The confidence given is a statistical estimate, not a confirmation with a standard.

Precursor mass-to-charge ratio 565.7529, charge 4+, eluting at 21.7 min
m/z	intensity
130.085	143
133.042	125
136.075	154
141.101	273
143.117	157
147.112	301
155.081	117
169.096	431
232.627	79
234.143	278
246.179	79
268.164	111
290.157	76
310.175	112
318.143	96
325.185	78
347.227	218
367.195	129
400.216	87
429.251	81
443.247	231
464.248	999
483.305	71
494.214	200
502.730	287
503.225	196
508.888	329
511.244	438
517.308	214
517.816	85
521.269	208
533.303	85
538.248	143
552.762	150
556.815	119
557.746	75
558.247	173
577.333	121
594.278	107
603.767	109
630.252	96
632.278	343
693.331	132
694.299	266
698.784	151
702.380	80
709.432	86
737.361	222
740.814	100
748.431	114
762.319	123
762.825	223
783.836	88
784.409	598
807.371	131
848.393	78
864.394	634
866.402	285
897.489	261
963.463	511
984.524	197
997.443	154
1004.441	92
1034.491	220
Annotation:
y1 147.112
y2 310.175
y3 367.195
y4 464.248
y4++ 232.627
y5 577.333
y6 737.361
y7 866.402
y8 997.443
b8++ 502.730
b10++ 632.278
b12++ 762.319
y1-NH3 130.085
y7-H2O 848.393
b8-NH3++ 494.214
b9-NH3++ 558.247
LPG internal 268.164
PGY internal 318.143
imm C(cam) 133.042
imm Y 136.075
b12++ 13C 762.825
Top hit: [Carbamidomethyl]-KPSYHGYNQMMEC[Carbamidomethyl]LPGYK
Match confidence: tentative
Could also be: K[Carbamidomethyl]PSYHGYNQMMEC[Carbamidomethyl]LPGYK (doubtful); KPSYH[Carbamidomethyl]GYNQMMEC[Carbamidomethyl]LPGYK (doubtful)
These differ only in where the modification sits.
Neutral mass: 2258.982 Da

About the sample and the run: The sample under study is from Homo sapiens. Sample conditions: strain: HEK293T; material: recombinant protein purified from conditioned medium; genotype: wild type; protein: LTBP1. Cleavage enzyme: trypsin. The fragmentation method was HCD, and the measurements were made on Q Exactive.